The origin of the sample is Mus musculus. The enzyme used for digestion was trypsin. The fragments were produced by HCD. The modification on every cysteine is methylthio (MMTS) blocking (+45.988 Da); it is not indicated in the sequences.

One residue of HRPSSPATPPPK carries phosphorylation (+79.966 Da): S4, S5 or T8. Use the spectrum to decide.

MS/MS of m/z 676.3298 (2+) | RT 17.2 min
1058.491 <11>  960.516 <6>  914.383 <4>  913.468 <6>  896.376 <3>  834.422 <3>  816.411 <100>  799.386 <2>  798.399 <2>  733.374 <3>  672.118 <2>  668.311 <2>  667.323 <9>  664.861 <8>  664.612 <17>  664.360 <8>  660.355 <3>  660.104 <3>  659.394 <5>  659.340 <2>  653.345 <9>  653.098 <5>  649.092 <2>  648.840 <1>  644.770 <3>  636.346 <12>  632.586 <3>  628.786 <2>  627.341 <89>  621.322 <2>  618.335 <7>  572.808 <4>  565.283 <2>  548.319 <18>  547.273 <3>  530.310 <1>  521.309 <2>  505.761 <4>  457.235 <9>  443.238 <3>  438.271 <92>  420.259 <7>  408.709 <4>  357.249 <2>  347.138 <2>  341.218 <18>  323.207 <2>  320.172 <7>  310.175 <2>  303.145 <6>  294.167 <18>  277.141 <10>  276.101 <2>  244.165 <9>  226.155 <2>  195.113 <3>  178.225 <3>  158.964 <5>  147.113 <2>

The evidence from b5+ at 565.283 and b7+ at 733.374 fits T8 and not S5. Checked against b5+ at 565.283 and b7+ at 733.374: T8 fits, no fit for S4. The peptide is HRPSSPAT(+79.97)PPPK; the site is T8.

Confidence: confident
What each peak is: 816.41 [b8-H3PO4+] | 438.27 [y4+] | 627.34 [parent-H3PO4++] | 294.17 [b2+] | 341.22 [y3+] | 1058.49 [y10+] | 277.14 [b2-NH3+] | 667.32 [parent-H2O++] | 457.24 [b9-H3PO4++] | 244.17 [y2+] | 420.26 [y4-H2O+] | 960.52 [y10-H3PO4+] | 913.47 [b9-H3PO4+] | 408.71 [b8-H3PO4++] | 505.76 [b10-H3PO4++] | 914.38 [b8+] | 195.11 [int. PP] | 733.37 [b7+] | 547.27 [b5-H2O+] | 896.38 [b8-H2O+] | 323.21 [y3-H2O+] | 565.28 [b5+] | 521.31 [y5-H3PO4+] | 226.16 [y2-H2O+] | 147.11 [y1+]